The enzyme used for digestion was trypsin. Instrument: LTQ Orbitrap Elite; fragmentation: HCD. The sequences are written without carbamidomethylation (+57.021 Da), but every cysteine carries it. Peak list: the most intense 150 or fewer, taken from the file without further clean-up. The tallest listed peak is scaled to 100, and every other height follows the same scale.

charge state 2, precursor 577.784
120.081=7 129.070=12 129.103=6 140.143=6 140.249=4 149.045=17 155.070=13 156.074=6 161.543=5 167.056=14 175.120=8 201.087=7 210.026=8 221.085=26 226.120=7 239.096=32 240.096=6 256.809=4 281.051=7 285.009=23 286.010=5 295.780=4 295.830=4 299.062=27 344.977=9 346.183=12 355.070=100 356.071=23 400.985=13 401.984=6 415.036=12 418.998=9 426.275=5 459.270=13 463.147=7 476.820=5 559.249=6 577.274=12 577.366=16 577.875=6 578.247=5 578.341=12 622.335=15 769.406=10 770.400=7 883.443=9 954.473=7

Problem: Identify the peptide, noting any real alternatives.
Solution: EAANFYIGNR (high, 99%)

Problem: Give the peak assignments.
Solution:
mz,ion
622.335,y5
459.270,y4
346.183,y3
769.406,y6
883.443,y7
175.120,y1
954.473,y8
201.087,b2
120.081,F immonium

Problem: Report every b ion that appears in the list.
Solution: b2.

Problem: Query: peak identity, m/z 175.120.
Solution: Peak at m/z 175.120, assigned y1: the last residue (R), charge 1+.